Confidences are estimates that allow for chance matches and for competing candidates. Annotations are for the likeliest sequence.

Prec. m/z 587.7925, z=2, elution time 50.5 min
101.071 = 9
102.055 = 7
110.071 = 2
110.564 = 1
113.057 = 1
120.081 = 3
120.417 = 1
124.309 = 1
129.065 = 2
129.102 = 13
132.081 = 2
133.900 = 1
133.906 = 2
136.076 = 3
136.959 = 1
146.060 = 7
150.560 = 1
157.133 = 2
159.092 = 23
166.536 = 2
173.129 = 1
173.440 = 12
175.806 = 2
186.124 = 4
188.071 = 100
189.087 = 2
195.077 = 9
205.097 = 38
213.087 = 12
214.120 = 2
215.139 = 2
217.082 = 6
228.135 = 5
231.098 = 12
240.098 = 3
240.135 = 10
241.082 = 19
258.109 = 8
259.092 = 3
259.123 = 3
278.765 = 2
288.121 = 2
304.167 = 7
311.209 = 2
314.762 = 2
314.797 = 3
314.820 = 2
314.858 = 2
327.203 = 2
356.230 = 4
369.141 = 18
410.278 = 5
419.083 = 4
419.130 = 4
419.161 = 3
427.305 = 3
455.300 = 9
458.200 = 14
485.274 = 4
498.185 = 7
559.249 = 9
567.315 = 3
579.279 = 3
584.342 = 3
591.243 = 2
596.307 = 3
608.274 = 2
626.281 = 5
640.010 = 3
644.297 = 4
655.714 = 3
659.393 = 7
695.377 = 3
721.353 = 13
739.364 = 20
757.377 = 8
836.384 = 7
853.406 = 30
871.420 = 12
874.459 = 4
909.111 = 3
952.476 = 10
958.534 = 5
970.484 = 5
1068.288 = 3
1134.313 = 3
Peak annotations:
205.10,y1 +W
304.17,y2 +V
659.39,y5 +KLN
259.09,b2 +EE
644.30,b5 +QEK
757.38,b6 +L
871.42,b7 +N
970.48,b8 +V
241.08,b2-18
369.14,b3-18
498.19,b4-18
626.28,b5-18
739.36,b6-18
853.41,b7-18
952.48,b8-18
102.06,a1
231.10,a2
579.28,prec-17(2+)
327.20,internal LNV
356.23,internal KLN
455.30,internal KLNV
485.27,internal EKLN
101.07,Q immonium
159.09,W immonium
Sequences that fit:
1) EEQEKLNVW (prob. 0.99)
Cleavages seen: 6 of 8 | Protein: Protein RRP5 homolog (PDCD11, Q14690) | Protein positions: 1653-1661 | Observed mass: 1173.570 Da

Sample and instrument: The sample material stems from Homo sapiens. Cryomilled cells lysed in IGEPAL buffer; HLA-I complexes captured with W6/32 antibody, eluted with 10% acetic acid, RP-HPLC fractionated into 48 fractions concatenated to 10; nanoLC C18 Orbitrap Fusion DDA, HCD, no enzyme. Protease: none. Mass spectrometer used: Orbitrap Fusion.